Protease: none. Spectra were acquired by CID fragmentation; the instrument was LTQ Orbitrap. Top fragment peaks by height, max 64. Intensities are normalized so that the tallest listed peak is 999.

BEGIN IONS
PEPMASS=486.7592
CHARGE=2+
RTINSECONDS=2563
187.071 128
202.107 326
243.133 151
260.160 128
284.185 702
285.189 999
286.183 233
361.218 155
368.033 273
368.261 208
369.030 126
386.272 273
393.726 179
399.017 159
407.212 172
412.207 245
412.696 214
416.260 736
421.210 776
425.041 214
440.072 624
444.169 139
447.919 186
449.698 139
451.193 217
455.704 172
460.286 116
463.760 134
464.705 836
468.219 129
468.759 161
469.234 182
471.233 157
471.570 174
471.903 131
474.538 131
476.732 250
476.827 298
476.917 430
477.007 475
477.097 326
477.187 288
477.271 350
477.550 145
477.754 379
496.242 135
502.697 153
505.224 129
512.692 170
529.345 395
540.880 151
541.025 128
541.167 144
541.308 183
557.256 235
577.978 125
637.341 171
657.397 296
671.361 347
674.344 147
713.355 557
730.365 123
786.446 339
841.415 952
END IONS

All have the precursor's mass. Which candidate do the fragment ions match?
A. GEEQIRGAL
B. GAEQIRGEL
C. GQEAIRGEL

A (GEEQIRGAL). Counting the matched b and y ions gives 12 for A, 2 for B and 2 for C.

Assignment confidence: 0.99
Assignments: 187.07 (b2), 260.16 (y3), 393.73 (y7^2), 412.21 (b8-H2O^2), 412.70 (b8-NH3^2), 416.26 (y4), 421.21 (b8^2), 444.17 (b4), 477.75 (precursor-H2O^2), 529.35 (y5), 557.26 (b5), 657.40 (y6), 713.36 (b6), 786.45 (y7), 841.42 (b8)